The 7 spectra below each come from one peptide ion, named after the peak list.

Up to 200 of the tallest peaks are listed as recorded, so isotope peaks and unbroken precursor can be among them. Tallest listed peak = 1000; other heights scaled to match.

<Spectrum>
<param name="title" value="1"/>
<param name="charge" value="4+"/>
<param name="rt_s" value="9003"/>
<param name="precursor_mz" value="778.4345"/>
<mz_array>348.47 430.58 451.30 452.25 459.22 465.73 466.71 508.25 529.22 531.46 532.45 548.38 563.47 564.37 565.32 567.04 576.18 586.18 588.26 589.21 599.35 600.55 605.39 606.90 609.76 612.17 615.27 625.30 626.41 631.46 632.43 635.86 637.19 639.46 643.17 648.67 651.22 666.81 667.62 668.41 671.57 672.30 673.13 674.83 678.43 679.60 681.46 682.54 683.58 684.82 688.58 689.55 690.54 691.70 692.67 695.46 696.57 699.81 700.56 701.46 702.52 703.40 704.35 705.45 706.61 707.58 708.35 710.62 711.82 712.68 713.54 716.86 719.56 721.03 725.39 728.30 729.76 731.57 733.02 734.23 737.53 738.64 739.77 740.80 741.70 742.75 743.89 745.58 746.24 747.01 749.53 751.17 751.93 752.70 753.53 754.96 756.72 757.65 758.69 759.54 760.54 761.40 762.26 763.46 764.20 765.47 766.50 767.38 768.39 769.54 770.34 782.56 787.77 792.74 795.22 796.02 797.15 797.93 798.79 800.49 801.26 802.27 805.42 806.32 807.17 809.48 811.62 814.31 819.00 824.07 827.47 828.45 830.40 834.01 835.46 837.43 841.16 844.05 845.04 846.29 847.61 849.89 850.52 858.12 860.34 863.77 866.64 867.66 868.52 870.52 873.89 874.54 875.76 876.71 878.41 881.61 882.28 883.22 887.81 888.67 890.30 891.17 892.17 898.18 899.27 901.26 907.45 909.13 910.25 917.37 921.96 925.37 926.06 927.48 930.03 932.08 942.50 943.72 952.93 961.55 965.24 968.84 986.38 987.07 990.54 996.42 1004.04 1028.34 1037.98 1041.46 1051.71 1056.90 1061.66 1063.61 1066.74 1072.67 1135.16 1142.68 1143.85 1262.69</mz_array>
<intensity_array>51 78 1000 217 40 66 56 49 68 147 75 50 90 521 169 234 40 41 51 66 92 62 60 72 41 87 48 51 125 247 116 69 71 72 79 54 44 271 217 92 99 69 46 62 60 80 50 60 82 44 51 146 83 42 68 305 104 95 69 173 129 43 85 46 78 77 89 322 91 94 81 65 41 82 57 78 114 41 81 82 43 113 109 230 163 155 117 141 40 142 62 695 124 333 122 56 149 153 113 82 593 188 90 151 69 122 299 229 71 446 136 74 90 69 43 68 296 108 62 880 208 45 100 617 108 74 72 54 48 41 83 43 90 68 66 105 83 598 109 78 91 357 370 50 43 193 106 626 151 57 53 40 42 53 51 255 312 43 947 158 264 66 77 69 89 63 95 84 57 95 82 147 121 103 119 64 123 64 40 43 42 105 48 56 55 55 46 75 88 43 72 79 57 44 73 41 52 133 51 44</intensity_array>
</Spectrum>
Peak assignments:
m/z 451.30: y1 +K[TMTpro]
m/z 564.37: y2 +I
m/z 695.46: y3 +M
m/z 766.50: y4 +A
m/z 837.43: y5 +A
m/z 1262.69: y9
m/z 797.15: y12^2+ +NTD
m/z 890.30: y14^2+ +SV
m/z 719.56: b4
m/z 710.62: b12^2+
m/z 867.66: b15^2+ +VNT
m/z 751.17: b13-H2O^2+
m/z 701.46: b4-H2O or b12-H2O^2+
m/z 452.25: y1 13C
m/z 565.32: y2 13C
m/z 696.57: y3 13C
Interpretation: [TMTpro]-ISTIASAIAEASVNTDPSQLAAMIK[TMTpro]
Match probability: 0.90
Modifications: a TMTpro tag on the N-terminus and a TMTpro tag on K25
Chemical formula: C123[13C]14H234N30[15N]4O44S
Calculated mass: 3109.7190 Da
Mass error: -3.2 ppm
Neutral mass: 3109.709 Da
Order not shown by the fragments: I1-I4, A5-A11, N14-T15, P17-L20

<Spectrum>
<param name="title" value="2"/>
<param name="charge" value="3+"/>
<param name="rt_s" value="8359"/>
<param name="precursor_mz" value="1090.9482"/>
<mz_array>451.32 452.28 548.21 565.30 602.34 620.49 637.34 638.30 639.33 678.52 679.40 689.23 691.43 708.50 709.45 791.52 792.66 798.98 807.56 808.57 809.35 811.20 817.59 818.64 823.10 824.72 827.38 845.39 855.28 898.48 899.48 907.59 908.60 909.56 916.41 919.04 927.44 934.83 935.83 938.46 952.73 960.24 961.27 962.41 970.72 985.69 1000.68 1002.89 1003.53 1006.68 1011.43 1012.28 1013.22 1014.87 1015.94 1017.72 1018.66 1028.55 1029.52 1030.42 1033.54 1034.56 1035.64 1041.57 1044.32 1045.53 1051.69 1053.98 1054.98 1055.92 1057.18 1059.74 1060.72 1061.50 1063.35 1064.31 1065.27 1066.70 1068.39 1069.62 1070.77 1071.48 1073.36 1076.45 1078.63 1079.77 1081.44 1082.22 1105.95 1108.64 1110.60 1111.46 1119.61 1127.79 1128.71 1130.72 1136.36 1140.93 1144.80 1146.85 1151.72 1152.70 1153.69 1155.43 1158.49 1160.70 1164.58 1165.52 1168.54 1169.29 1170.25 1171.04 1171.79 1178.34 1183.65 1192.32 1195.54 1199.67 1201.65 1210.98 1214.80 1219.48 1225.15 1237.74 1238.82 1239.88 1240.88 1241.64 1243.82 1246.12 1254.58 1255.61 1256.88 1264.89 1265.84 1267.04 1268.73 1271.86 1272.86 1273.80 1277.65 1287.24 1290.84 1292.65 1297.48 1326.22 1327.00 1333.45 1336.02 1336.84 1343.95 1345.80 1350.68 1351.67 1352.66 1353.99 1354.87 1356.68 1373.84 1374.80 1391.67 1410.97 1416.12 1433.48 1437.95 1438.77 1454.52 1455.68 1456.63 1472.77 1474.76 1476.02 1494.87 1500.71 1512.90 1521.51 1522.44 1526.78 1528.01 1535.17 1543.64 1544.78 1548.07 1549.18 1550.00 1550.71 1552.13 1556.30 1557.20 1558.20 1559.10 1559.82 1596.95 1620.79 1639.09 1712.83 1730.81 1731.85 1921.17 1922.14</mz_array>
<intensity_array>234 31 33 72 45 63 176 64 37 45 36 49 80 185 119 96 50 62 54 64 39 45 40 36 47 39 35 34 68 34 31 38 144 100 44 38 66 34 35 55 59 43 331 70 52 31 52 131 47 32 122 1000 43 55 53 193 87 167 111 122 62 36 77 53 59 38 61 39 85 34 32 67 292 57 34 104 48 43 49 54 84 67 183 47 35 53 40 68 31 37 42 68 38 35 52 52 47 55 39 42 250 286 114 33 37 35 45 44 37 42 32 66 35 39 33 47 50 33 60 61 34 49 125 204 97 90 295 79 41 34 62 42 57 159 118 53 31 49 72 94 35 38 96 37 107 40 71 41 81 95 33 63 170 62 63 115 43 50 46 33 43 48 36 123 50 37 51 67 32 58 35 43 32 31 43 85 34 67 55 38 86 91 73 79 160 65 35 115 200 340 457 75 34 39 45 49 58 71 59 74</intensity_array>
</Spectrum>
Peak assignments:
m/z 451.32: y1 +K[TMTpro]
m/z 565.30: y2 +N
m/z 678.52: y3 +L
m/z 791.52: y4 +I
m/z 1035.64: y6 +ED
m/z 1164.58: y7 +E
m/z 1596.95: y8 +K[TMTpro]
m/z 1921.17: y11 +PNL
m/z 961.27: y11^2+
m/z 1017.72: y12^2+ +L
m/z 1290.84: y17^2+
m/z 1433.48: y20^2+ +TIA
m/z 620.49: b3 +[TMTpro]-TTI
m/z 691.43: b4 +A
m/z 938.46: b6 +C[Carbamidomethyl]S
m/z 1051.69: b7 +L
m/z 1108.64: b8 +G
m/z 1237.74: b9 +E
m/z 1350.68: b10 +L
m/z 1240.88: b17^2+
m/z 1297.48: b18^2+ +I
m/z 1353.99: b19^2+ +L
m/z 1073.36: y13-H2O^2+
m/z 452.28: y1 13C
m/z 792.66: y4 13C
m/z 1238.82: b9 13C
m/z 1351.67: b10 13C
m/z 1922.14: y11 13C
Interpretation: [TMTpro]-TTIAC[Carbamidomethyl]SLGELPNLK[TMTpro]EEDILNK[TMTpro]
Match probability: 0.99
Modifications: a TMTpro tag on the N-terminus, carbamidomethylation on C5, a TMTpro tag on K14 and a TMTpro tag on K21
Chemical formula: C125[13C]21H247N29[15N]6O45S
Calculated mass: 3269.8363 Da
Mass error: -4.1 ppm
Neutral mass: 3269.823 Da
Order not shown by the fragments: T2-I3, C5-S6, P11-L13, E16-D17

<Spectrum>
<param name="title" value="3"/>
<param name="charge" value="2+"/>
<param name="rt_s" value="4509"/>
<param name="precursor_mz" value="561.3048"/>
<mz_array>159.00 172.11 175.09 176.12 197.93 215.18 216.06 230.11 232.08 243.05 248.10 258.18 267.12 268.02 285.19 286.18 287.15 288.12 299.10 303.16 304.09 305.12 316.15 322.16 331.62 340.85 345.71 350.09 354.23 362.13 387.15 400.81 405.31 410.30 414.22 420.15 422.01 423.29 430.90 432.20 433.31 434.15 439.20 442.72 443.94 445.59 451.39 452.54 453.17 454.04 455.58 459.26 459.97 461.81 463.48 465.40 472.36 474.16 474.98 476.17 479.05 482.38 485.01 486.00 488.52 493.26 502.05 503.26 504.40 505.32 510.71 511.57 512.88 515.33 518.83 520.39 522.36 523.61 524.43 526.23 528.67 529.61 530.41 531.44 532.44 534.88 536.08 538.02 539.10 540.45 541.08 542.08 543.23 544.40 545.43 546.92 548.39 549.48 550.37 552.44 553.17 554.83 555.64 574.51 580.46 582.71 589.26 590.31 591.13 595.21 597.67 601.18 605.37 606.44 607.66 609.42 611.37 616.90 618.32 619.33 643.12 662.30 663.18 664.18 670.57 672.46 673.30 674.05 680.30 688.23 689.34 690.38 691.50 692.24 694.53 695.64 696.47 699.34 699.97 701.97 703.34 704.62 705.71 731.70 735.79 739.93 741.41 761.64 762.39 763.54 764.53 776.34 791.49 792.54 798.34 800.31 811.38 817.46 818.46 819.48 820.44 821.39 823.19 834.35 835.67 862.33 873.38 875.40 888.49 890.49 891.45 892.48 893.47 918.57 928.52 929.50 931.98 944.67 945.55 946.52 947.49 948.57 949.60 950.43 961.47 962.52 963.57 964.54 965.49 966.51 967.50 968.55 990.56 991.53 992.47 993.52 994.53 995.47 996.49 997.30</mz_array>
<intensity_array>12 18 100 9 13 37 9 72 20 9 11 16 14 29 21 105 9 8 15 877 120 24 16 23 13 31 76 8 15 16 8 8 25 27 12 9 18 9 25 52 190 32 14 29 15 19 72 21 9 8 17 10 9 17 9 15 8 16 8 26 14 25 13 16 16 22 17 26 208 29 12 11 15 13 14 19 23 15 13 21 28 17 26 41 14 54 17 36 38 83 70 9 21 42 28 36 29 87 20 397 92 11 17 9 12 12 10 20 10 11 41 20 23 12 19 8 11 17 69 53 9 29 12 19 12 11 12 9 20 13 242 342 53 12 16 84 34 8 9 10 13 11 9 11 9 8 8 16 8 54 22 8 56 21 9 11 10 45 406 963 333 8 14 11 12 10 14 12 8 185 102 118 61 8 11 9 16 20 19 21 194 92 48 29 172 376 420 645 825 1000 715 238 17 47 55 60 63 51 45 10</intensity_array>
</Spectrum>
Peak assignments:
m/z 175.09: y1 +R
m/z 232.08: y2 +G
m/z 303.16: y3 +A
m/z 432.20: y4 +E
m/z 618.32: y5 +W
m/z 689.34: y6 +A
m/z 433.31: b1 +[TMTpro]-Q
m/z 504.40: b2 +A
m/z 690.38: b3 +W
m/z 819.48: b4 +E
m/z 890.49: b5 +A
m/z 947.49: b6 +G
m/z 285.19: y3-H2O
m/z 286.18: y3-NH3
m/z 405.31: a1
m/z 662.30: a3
m/z 552.44: precursor-H2O^2+
m/z 434.15: b1 13C
m/z 505.32: b2 13C
m/z 691.50: b3 13C
m/z 820.44: b4 13C
m/z 891.45: b5 13C
m/z 948.57: b6 13C
Interpretation: [TMTpro]-QAWEAGR
Match probability: 0.99
Modifications: a TMTpro tag on the N-terminus
Chemical formula: C43[13C]7H77N13[15N]2O14
Calculated mass: 1120.5950 Da
Mass error: +0.0 ppm
Neutral mass: 1120.595 Da
Order not shown by the fragments: none

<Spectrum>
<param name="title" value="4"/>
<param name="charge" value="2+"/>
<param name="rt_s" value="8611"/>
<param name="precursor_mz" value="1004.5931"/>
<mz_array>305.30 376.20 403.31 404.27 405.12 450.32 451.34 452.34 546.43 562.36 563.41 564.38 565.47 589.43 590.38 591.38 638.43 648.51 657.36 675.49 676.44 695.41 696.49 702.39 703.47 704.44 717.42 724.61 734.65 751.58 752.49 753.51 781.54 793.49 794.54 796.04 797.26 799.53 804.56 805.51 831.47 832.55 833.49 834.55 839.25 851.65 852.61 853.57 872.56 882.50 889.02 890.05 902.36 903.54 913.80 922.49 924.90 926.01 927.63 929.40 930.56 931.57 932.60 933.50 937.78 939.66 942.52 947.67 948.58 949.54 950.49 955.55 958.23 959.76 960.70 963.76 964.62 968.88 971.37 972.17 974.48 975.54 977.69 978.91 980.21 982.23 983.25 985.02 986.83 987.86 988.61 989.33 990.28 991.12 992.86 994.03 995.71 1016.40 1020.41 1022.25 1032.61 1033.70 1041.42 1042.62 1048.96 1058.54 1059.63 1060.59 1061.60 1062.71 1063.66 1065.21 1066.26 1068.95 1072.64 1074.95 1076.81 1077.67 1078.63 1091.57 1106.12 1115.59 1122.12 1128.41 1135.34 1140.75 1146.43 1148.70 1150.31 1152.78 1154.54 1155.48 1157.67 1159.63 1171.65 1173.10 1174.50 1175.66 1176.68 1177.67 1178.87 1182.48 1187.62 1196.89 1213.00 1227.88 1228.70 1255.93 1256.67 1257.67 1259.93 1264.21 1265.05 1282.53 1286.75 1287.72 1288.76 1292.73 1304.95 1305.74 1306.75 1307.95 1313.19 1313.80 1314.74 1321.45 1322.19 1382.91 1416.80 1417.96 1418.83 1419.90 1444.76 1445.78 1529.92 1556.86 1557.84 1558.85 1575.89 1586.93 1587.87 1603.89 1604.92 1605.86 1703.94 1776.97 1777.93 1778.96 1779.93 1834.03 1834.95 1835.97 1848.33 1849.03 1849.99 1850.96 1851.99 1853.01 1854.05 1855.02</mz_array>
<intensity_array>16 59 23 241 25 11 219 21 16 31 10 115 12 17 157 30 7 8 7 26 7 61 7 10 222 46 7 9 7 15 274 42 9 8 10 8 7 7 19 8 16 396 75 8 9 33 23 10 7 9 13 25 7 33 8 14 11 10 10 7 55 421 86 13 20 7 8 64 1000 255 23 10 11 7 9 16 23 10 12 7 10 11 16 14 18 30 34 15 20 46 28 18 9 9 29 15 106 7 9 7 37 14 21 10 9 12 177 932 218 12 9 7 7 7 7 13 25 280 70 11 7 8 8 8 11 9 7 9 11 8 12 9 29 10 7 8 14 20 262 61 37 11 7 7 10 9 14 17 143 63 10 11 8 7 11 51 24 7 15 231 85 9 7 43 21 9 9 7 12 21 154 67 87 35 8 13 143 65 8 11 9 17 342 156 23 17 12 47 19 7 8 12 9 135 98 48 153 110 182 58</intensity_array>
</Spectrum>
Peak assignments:
m/z 451.34: y1 +K[TMTpro]
m/z 564.38: y2 +L
m/z 695.41: y3 +M
m/z 752.49: y4 +G
m/z 851.65: y5 +V
m/z 948.58: y6 +P
m/z 1077.67: y7 +E
m/z 1176.68: y8 +V
m/z 1305.74: y9 +E
m/z 1418.83: y10 +L
m/z 1604.92: y11 +W
m/z 404.27: b1 +[TMTpro]-V
m/z 590.38: b2 +W
m/z 703.47: b3 +L
m/z 832.55: b4 +E
m/z 931.57: b5 +V
m/z 1060.59: b6 +E
m/z 1157.67: b7 +P
m/z 1256.67: b8 +V
m/z 1313.80: b9 +G
m/z 1444.76: b10 +M
m/z 1557.84: b11 +L
m/z 930.56: y6-H2O
m/z 1059.63: y7-H2O
m/z 1287.72: y9-H2O
m/z 376.20: a1
m/z 562.36: a2
m/z 675.49: a3
m/z 903.54: a5
m/z 1032.61: a6
m/z 995.71: precursor-H2O^2+
m/z 405.12: b1 13C
m/z 452.34: y1 13C
m/z 565.47: y2 13C
m/z 591.38: b2 13C
m/z 696.49: y3 13C
m/z 704.44: b3 13C
m/z 753.51: y4 13C
m/z 852.61: y5 13C
m/z 932.60: b5 13C
m/z 949.54: y6 13C
m/z 1061.60: b6 13C
m/z 1078.63: y7 13C
m/z 1177.67: y8 13C
m/z 1257.67: b8 13C
m/z 1306.75: y9 13C
m/z 1314.74: b9 13C
m/z 1419.90: y10 13C
m/z 1445.78: b10 13C
m/z 1558.85: b11 13C
m/z 1605.86: y11 13C
Interpretation: [TMTpro]-VWLEVEPVGMLK[TMTpro]
Match probability: 0.99
Modifications: a TMTpro tag on the N-terminus and a TMTpro tag on K12
Chemical formula: C82[13C]14H156N16[15N]4O23S
Calculated mass: 2007.1724 Da
Mass error: -0.4 ppm
Neutral mass: 2007.172 Da
Order not shown by the fragments: none

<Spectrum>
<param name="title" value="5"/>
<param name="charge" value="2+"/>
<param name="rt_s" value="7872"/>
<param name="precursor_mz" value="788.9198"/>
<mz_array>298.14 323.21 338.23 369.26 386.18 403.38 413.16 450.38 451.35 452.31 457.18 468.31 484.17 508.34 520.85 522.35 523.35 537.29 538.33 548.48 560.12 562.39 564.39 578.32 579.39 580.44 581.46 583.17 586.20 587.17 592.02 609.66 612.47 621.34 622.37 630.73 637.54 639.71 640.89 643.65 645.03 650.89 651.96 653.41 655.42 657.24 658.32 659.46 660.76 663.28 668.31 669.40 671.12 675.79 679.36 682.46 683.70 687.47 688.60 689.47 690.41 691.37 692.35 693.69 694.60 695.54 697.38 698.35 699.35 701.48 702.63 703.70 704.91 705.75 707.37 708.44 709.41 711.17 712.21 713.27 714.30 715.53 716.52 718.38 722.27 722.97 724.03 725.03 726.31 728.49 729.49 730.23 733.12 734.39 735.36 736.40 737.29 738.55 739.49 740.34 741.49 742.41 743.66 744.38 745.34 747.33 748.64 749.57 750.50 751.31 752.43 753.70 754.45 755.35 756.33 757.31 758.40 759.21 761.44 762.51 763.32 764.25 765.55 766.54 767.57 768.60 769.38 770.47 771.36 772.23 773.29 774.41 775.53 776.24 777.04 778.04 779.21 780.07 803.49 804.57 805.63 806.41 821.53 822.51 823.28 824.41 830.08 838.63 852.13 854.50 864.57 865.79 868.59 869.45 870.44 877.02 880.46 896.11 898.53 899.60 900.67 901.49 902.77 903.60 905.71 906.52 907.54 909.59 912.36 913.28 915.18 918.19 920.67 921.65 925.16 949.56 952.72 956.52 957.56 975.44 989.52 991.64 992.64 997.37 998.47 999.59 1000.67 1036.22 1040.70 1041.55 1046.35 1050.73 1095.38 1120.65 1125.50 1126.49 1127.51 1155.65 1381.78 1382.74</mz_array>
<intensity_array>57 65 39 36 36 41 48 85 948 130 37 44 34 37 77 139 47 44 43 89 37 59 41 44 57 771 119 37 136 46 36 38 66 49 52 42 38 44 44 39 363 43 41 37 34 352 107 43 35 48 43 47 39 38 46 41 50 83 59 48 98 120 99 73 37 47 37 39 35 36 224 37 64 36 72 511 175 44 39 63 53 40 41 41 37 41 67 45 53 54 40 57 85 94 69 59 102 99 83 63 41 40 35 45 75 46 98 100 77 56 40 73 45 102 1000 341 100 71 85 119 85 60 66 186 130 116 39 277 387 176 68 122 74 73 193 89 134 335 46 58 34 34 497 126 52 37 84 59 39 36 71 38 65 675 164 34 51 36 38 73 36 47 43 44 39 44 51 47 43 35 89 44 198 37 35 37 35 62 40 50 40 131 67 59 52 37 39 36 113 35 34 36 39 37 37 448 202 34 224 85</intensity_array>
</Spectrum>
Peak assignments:
m/z 451.35: y1 +K[TMTpro]
m/z 580.44: y2 +E
m/z 708.44: y3 +Q
m/z 821.53: y4 +L
m/z 920.67: y5 +V
m/z 991.64: y6 +A
m/z 1120.65: y7 +E
m/z 645.03: y9^2+ +PA
m/z 702.63: y10^2+ +D
m/z 386.18: b3 +[Acetyl]-MDP
m/z 457.18: b4 +A
m/z 586.20: b5 +E
m/z 657.24: b6 +A
m/z 756.33: b7 +V
m/z 869.45: b8 +L
m/z 1126.49: b10 +QE
m/z 562.39: y2-H2O
m/z 690.41: y3-H2O
m/z 691.37: y3-NH3
m/z 803.49: y4-H2O
m/z 903.60: y5-NH3
m/z 780.07: precursor-H2O^2+
m/z 452.31: y1 13C
m/z 581.46: y2 13C
m/z 587.17: b5 13C
m/z 658.32: b6 13C
m/z 709.41: y3 13C
m/z 757.31: b7 13C
m/z 822.51: y4 13C
m/z 870.44: b8 13C
m/z 921.65: y5 13C
m/z 992.64: y6 13C
m/z 1127.51: b10 13C
Interpretation: [Acetyl]-MDPAEAVLQEK[TMTpro]
Match probability: 0.99
Modifications: acetylation on the N-terminus and a TMTpro tag on K11
Chemical formula: C62[13C]7H114N14[15N]2O23S
Calculated mass: 1575.8139 Da
Mass error: +7.1 ppm
Neutral mass: 1575.825 Da
Order not shown by the fragments: none

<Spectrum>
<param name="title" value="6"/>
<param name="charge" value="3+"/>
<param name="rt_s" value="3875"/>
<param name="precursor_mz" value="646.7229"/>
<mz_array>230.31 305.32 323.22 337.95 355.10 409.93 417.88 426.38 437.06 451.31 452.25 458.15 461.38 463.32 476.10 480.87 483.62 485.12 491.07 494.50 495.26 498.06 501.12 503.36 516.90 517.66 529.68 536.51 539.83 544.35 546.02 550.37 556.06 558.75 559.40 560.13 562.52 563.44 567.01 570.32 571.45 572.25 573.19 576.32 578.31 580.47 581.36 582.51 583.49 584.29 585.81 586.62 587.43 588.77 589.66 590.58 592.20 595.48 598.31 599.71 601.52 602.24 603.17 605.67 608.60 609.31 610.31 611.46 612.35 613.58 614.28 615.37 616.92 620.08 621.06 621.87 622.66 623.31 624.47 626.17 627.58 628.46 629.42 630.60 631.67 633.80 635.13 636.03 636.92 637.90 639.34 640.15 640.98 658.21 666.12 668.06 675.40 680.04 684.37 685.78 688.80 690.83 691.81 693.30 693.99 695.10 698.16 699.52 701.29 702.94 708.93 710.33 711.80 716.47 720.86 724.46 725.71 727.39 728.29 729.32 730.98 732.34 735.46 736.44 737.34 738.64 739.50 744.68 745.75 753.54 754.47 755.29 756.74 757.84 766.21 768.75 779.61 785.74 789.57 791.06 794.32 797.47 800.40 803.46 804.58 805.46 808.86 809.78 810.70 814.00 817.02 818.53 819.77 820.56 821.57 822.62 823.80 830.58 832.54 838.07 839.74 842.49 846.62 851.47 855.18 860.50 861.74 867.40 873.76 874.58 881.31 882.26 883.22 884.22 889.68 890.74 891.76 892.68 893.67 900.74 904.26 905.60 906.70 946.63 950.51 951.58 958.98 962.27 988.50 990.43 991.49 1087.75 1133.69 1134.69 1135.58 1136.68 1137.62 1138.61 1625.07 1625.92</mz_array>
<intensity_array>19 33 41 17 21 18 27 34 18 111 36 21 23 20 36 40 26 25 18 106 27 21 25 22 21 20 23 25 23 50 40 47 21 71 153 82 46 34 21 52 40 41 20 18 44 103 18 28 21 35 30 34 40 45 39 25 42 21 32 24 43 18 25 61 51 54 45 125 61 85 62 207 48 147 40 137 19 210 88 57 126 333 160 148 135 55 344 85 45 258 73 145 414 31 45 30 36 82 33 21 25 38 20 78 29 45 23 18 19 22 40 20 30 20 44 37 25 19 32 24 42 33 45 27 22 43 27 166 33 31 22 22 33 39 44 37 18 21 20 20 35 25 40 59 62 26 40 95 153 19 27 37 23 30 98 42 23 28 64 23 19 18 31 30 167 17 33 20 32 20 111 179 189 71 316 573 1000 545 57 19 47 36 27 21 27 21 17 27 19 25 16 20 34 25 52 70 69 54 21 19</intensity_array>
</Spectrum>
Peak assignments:
m/z 451.31: y1 +K[TMTpro]
m/z 580.47: y2 +E
m/z 821.57: y4 +QL
m/z 950.51: y5 +E
m/z 851.47: b2 +[TMTpro]-K[TMTpro]N
m/z 559.40: b4^2+ +HE
m/z 623.31: b5^2+ +Q
m/z 680.04: b6^2+ +L
m/z 744.68: b7^2+ +E
m/z 640.98: precursor-H2O^3+
m/z 452.25: y1 13C
m/z 581.36: y2 13C
m/z 822.62: y4 13C
m/z 951.58: y5 13C
Interpretation: [TMTpro]-K[TMTpro]NHEQLEK[TMTpro]
Match probability: 0.99
Modifications: a TMTpro tag on the N-terminus, a TMTpro tag on K1 and a TMTpro tag on K8
Chemical formula: C67[13C]21H147N17[15N]6O24
Calculated mass: 1937.1516 Da
Mass error: -2.4 ppm
Neutral mass: 1937.147 Da
Order not shown by the fragments: K1-N2

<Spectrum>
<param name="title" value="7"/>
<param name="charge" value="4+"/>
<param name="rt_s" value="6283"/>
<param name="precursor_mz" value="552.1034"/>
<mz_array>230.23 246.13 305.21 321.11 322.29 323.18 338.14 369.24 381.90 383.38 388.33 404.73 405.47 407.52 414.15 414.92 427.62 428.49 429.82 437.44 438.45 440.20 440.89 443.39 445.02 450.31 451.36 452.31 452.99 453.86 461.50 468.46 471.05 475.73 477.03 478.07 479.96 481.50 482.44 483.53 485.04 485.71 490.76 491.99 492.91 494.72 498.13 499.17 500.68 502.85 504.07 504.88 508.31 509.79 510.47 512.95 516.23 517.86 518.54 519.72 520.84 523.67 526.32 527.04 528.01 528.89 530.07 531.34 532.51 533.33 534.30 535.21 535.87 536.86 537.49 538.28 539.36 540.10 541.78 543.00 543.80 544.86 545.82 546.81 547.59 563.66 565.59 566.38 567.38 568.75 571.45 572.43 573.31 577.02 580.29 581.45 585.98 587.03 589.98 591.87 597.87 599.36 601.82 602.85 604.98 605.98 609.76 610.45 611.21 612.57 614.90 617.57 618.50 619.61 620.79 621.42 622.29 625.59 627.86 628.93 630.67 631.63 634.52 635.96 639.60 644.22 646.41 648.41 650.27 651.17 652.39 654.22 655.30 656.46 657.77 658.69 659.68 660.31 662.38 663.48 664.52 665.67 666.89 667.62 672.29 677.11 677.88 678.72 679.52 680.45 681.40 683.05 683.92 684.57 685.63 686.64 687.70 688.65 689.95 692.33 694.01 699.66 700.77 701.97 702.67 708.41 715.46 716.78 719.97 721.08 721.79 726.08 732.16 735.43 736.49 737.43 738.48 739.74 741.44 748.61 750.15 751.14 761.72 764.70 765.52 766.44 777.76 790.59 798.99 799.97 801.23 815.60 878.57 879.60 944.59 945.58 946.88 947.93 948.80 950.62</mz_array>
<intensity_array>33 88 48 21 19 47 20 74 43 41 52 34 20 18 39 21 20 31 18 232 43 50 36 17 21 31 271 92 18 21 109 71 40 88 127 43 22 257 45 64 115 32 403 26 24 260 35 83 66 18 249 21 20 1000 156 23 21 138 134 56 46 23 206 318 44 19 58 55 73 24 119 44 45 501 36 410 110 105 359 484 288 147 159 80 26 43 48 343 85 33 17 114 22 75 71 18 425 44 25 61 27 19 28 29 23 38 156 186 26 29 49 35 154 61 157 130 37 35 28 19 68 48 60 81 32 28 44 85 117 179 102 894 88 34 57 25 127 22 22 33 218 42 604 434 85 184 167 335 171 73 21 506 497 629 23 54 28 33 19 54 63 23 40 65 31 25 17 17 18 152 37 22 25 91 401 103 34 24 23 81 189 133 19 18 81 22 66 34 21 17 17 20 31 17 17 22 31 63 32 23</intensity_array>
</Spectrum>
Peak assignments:
m/z 451.36: y1 +K[TMTpro]
m/z 566.38: y2 +D
m/z 736.49: y4 +GL
m/z 437.44: y5^2+ +H
m/z 461.50: b3^2+ +[TMTpro]-K[TMTpro]AL
m/z 517.86: b4^2+ +L
m/z 666.89: b7^2+ +ALN
m/z 509.79: b9^3+ +HG
m/z 490.76: b8^3+ or y11^3+
m/z 735.43: b8^2+ or y11^2+
m/z 452.31: y1 13C
m/z 567.38: y2 13C
Interpretation: [TMTpro]-K[TMTpro]ALLALNHGLDK[TMTpro]
Match probability: 0.99
Modifications: a TMTpro tag on the N-terminus, a TMTpro tag on K1 and a TMTpro tag on K12
Chemical formula: C82[13C]21H176N20[15N]6O25
Calculated mass: 2204.3827 Da
Mass error: +0.8 ppm
Neutral mass: 2204.384 Da
Order not shown by the fragments: K1-L3, A5-N7

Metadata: The sample under study is from Homo sapiens. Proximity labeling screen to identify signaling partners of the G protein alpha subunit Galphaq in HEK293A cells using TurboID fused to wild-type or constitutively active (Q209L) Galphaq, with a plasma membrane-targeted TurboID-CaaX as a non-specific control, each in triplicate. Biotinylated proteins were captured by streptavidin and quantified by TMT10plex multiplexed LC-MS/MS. Biotin labeling (500 µM, 1 h), streptavidin pulldown, on-bead trypsin digestion, TMT10plex labeling, high-pH reversed-phase fractionation into 8 fractions; nano-LC C18 on Orbitrap Fusion with multinotch SPS-MS3; Proteome Discoverer 2.4. Sample details: strain: HEK293A; material: cells; extract: streptavidin pulldown of biotinylated proteins; multiplexed conditions: Galphaq(Q209L)-TurboID, Galphaq(wild type)-TurboID, TurboID-CaaX control. The peptides result from digestion with trypsin. Mass spectrometer Orbitrap Fusion, fragmentation CID. Low-resolution MS/MS; allow 0.5 m/z on fragment masses.